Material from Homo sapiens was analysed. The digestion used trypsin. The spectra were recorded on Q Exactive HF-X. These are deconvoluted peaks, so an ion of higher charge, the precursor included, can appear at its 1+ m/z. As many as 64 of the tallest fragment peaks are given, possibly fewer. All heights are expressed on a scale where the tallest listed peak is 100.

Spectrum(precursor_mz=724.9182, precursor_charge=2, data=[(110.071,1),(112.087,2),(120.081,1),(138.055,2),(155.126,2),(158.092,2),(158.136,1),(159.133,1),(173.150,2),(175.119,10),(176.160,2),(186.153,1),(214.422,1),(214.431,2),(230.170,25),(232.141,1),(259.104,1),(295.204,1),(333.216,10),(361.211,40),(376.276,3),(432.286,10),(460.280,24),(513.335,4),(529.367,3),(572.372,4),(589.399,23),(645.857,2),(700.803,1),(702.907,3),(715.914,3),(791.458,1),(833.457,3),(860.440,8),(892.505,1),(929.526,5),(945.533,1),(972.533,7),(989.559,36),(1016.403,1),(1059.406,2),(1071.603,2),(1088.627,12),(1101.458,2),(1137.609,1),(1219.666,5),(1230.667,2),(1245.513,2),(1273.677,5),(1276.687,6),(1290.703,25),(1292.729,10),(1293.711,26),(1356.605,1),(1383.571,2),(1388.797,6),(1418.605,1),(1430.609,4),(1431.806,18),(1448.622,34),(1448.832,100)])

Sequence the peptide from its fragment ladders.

The 2+ precursor at m/z 724.9182 corresponds to a neutral mass of 1447.822 Da.

From a start of water plus a proton (19.018), the y ions read from the C-terminal end:
y1 175.119: +156.101 = R
y2 232.141: +57.022 = G
y3 589.399: +357.258 = K(+229.16)
y5 791.458: +202.059 = a gap that fits A + M, or D + S (order open)
y6 892.505: +101.047 = T
y7 989.559: +97.054 = P
y8 1088.627: +99.068 = V
Gap from the last y ion to MH+: 360.20 = M with the terminal +229.16

Start at 1.007 (a proton) and follow the b series from the N-terminus:
b1 361.211: +360.204 = M with the terminal +229.16
b2 460.280: +99.069 = V
b ion 860.440: +400.160 = an unresolved gap
From the last b ion up to MH+ less water: 570.38 = an unresolved gap

Combined: [+229.1629]-MVPT[gap 202.059]K[+229.1629]GR. These steps give only the mass of each gap.

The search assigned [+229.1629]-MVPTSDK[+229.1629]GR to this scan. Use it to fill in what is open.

202.059: SD, 202.059 by calculation
Peptide mass: 1447.822 Da (calculated).

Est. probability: 0.99
Fragment matches:
175.12: y1
232.14: y2
589.40: y3
791.46: y5
892.51: y6
989.56: y7
1088.63: y8
361.21: b1
460.28: b2
860.44: b6
158.09: y1-NH3
572.37: y3-NH3
972.53: y7-NH3
1071.60: y8-NH3
333.22: a1
432.29: a2
715.91: precursor-H2O++
1448.83: precursor
112.09: imm. R-NH3
230.17: tag ion